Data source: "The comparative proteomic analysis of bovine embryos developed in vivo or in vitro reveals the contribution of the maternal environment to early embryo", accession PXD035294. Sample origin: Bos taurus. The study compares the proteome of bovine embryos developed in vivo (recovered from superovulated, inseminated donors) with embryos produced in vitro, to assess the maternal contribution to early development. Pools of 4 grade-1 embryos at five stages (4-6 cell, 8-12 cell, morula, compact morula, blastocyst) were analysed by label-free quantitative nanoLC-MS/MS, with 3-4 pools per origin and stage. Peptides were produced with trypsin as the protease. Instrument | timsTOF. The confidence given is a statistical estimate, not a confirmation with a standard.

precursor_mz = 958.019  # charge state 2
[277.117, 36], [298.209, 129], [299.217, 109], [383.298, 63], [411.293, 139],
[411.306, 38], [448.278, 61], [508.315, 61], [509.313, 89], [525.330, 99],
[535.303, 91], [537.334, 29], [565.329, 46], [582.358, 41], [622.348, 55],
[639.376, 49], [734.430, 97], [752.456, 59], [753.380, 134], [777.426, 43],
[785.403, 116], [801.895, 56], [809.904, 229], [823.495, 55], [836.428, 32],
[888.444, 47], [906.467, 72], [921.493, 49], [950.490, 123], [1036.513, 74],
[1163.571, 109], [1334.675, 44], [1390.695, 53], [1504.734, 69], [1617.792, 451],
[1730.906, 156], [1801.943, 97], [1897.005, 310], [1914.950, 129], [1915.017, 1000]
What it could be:
  LALLNGGLQEEELSTSLK - 99%
Mods: none | Intensity explained: 63% | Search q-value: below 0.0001 | Protein's organism: Bos taurus | Measured neutral mass: 1914.023 Da
Matched peaks:
1915.02 precursor
1617.79 y15
1730.91 y16
411.29 b4
298.21 b3
1163.57 y10
525.33 b5
1801.94 y17
535.30 y5
906.47 y8
1504.73 y14
383.30 a4
508.32 b5-NH3
448.28 y4
752.46 b8
622.35 b7-NH3
1390.70 y13
639.38 b7
888.44 y8-H2O
565.33 b6-NH3
777.43 y7
582.36 b6